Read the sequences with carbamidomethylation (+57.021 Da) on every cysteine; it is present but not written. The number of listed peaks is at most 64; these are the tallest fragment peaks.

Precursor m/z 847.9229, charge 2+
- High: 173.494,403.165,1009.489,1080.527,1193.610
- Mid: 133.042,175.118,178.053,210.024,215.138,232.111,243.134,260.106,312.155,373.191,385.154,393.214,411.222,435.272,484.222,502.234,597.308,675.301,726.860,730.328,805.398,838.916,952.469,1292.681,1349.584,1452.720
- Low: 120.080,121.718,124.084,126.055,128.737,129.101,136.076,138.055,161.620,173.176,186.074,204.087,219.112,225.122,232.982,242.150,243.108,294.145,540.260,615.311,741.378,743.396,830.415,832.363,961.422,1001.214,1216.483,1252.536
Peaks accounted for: 1080.527 [y9+], 1009.489 [y8+], 1193.610 [y10+], 403.165 [b3+], 385.154 [b3-H2O+], 726.860 [y12++], 133.042 [imm. C(cam)], 502.234 [b4+], 952.469 [y7+], 215.138 [a2+], 260.106 [int CV], 175.118 [y1+], 484.222 [b4-H2O+], 805.398 [y6+], 838.916 [precursor-H2O++], 373.191 [int ICV], 1292.681 [y11+], 232.111 [int CV-CO], 243.134 [b2+], 597.308 [y10++], 1452.720 [y12+], 120.080 [imm. F], 242.150 [int LAG], 225.122 [b2-H2O+]
Call: EICVLAGFCNEVKR
Conf.: 0.99
PTMs: only the fixed ones
Chemical formula: C72H119N21O22S2
Precursor error: +1.9 ppm
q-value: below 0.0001
Protein: Prosaposin (Psap, Q61207)
Organism: Mus musculus
Residues the ladder does not order: E1-I2, C9-K13
Probable second peptide in the scan: FAQPGSFEYEYAMR [z=2] - 219.112 [b2+], 540.260 [y4+], 832.363 [y6+], 1252.536 [y10+], 1349.584 [y11+]

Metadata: The origin of the sample is Mus musculus. The study asks why tumor-associated macrophages cross-present antigens poorly, linking this to hyperactive lysosomal cysteine protease activity, and tests a lysosome-targeted DNA nanodevice (E64-DNA) that inhibits these proteases in mouse tumor models. Proteomics compared whole-cell lysates of M1 and M2 bone marrow-derived macrophages and sorted M1-like and M2-like tumor-associated macrophages. Protease for the digest: trypsin. MS/MS on Orbitrap Fusion Lumos, fragmentation by HCD.